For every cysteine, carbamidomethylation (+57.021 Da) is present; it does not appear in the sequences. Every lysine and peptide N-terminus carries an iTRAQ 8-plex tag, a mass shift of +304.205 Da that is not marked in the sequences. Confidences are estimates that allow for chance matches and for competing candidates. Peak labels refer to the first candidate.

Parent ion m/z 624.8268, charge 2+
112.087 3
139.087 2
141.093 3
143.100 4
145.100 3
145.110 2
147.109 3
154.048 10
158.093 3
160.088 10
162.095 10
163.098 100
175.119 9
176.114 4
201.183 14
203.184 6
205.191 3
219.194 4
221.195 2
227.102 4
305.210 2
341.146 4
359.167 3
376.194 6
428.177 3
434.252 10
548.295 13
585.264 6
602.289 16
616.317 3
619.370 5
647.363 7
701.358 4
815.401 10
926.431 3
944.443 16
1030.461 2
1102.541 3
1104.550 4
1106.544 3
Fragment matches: {"y1": 175.119, "y3": 376.194, "y5": 602.289, "y6": 701.358, "y7": 815.401, "b1": 434.252, "b2": 548.295, "b3": 647.363, "y1-NH3": 158.093, "y3-NH3": 359.167, "y5-NH3": 585.264, "a3": 619.370, "precursor-NH3^2": 616.317, "PEN internal": 341.146, "PENS internal": 428.177, "immonium R-NH3": 112.087, "whole tag": 305.210}
Possible identities: {"ENVPENSR": "confident"}
Modified residues: only the fixed ones | Elemental formula: C44[13C]7H85N16[15N]O19 | Share of listed intensity explained: 33% | Bonds covered: 5 of 7 | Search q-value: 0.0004 | Protein match: Adapter SH3BGRL (SH3BGRL, O75368) | Location: 51-58 | Taxon: Homo sapiens

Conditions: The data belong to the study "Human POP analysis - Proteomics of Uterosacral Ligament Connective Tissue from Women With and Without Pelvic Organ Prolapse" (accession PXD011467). Organism(s): Homo sapiens. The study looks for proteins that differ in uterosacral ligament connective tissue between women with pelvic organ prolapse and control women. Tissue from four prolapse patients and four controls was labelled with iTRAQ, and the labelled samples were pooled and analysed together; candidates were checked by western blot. Sample conditions: material: uterosacral ligament connective tissue. Digestion was done with trypsin. Spectrometer: Q Exactive.